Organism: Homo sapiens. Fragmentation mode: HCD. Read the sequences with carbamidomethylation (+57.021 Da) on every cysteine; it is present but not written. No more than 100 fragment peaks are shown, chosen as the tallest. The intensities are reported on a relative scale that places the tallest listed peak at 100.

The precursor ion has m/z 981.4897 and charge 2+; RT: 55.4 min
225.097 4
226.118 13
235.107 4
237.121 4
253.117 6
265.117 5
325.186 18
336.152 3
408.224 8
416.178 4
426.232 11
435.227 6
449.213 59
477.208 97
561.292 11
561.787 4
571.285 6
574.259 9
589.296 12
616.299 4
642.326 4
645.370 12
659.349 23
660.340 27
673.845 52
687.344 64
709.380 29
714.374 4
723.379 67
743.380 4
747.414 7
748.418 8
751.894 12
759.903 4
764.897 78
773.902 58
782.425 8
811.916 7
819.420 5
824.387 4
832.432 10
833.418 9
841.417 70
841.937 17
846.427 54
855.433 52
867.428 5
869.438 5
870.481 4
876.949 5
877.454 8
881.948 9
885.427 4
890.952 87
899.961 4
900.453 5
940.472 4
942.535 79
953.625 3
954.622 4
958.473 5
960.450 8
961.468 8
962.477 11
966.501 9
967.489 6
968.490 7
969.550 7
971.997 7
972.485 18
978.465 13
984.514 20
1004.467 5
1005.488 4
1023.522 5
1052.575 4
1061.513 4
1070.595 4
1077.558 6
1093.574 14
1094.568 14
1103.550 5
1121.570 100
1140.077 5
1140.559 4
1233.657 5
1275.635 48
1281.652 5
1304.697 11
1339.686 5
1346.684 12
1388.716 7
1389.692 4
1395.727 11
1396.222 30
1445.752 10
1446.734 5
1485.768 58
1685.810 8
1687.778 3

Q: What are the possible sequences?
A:
- (-17.03)-QLDHPLPTVHPQVTYAY | 99%

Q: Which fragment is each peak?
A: 226.118 internal PQ, 235.107 y2-H2O, 237.121 internal TY-CO, 253.117 y2, 265.117 internal TY, 325.186 internal PQV, 336.152 internal TYA, 416.178 y3, 426.232 internal PQVT, 449.213 a4, 477.208 b4, 561.292 b10(2+), 574.259 b5, 589.296 internal PQVTY, 616.299 y5, 645.370 internal PLPTVH, 659.349 a6, 673.845 b12(2+), 687.344 b6, 714.374 b13-H2O(2+), 723.379 b13(2+), 764.897 b14-H2O(2+), 773.902 b14(2+), 811.916 y14(2+), 824.387 y7-NH3, 846.427 b15-H2O(2+), 855.433 b15(2+), 867.428 b8-H2O, 869.438 y15(2+), 881.948 b16-H2O(2+), 890.952 b16(2+), 960.450 y8-H2O, 966.501 b9-H2O, 967.489 b9-NH3, 968.490 b9-NH3 M+1, 972.485 precursor-H2O(2+), 978.465 y8, 984.514 b9, 1093.574 a10, 1094.568 a10 M+1, 1121.570 b10, 1275.635 y11, 1346.684 b12, 1388.716 y12, 1445.752 b13, 1485.768 y13

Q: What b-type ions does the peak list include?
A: b4, b5, b6, b9, b10, b12, b13, b14, b15 and b16.

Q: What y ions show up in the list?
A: y2, y3, y5, y8, y11, y12, y13, y14 and y15.

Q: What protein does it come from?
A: Serine/threonine-protein kinase mTOR (MTOR, P42345), residues 1684 to 1700.

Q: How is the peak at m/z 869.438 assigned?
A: Assignment for m/z 869.438: y15(2+), i.e. the last 15 residues (DHPLPTVHPQVTYAY), charge 2+.